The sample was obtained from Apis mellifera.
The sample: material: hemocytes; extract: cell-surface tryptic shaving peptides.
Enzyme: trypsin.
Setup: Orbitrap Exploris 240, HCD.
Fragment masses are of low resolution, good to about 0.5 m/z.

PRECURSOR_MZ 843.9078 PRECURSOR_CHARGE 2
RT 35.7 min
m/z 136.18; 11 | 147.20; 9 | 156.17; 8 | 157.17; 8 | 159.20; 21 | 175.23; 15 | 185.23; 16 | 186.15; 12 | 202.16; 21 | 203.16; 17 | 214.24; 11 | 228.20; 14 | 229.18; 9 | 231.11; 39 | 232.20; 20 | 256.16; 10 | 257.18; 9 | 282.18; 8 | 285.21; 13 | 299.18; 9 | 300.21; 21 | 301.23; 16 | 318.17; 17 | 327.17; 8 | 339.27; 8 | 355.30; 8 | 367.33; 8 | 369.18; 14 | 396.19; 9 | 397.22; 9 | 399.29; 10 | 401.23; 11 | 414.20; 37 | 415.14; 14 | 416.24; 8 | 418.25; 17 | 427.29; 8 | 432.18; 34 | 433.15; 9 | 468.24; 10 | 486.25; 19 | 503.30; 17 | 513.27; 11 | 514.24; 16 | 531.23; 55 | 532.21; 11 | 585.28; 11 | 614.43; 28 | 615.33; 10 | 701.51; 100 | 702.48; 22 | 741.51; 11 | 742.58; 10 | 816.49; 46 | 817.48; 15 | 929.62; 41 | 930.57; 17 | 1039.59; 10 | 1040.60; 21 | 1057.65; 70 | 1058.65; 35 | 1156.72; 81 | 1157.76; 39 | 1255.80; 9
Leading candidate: DDSNVVQIDSPVWGR - firm, 99%
Modified residues: none
Share of listed intensity explained: 72%
Bond coverage: 12 of 14
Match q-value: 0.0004
Measured neutral mass: 1685.801 Da
Cleavage: one end was not made by the enzyme
Assignments:
- 159.20: imm(W)
- 175.23: y1
- 214.24: y2-H2O
- 231.11: b2
- 232.20: y2
- 300.21: b3-H2O
- 318.17: b3
- 401.23: y3-NH3
- 414.20: b4-H2O
- 418.25: y3
- 432.18: b4
- 433.15: b4 isotope
- 503.30: a5
- 513.27: b5-H2O
- 514.24: b5-NH3
- 531.23: b5
- 532.21: b5 isotope
- 614.43: y5
- 615.33: y5 isotope
- 701.51: y6
- 702.48: y6 isotope
- 816.49: y7
- 817.48: y7 isotope
- 929.62: y8
- 930.57: y8 isotope
- 1039.59: y9-H2O
- 1040.60: y9-NH3
- 1057.65: y9
- 1058.65: y9 isotope
- 1156.72: y10
- 1157.76: y10 isotope
- 1255.80: y11